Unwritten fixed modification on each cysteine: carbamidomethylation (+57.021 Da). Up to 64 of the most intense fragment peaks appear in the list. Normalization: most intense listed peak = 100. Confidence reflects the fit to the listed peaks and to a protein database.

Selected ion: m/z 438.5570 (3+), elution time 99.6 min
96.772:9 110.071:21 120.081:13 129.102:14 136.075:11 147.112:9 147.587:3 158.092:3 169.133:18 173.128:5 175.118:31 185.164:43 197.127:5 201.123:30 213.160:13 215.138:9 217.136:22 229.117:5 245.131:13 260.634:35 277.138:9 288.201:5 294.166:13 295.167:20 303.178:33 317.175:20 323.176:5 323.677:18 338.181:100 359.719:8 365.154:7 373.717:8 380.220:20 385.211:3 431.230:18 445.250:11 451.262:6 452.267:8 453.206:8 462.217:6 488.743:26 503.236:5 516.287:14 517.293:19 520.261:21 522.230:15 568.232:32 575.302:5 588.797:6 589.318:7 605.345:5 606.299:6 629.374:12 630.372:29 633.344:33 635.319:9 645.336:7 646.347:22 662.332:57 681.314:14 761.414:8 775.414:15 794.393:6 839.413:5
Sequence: HRPELLDDYR (99%)
PTMs: none
Monoisotopic mass: 1312.6524 Da
Mass error: -2.5 ppm
Bond coverage: 8 of 9
Order not shown by the fragments: P3-E4
Annotated peaks:
175.118  y1
338.181  y2
453.206  y3
568.232  y4
681.314  y5
794.393  y6
588.797  y9²⁺
294.166  b2
147.587  b2²⁺
520.261  b4
260.634  b4²⁺
633.344  b5
317.175  b5²⁺
373.717  b6²⁺
431.230  b7²⁺
488.743  b8²⁺
158.092  y1-NH3
277.138  b2-NH3
503.236  b4-NH3
605.345  a5
201.123  internal-LD-CO
229.117  internal-LD
110.071  imm. H
136.075  imm. Y

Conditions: The sample: organism: Synechococcus; treatment: cyanophage infection. The sample was digested using trypsin. Run on Q Exactive, fragmented with HCD.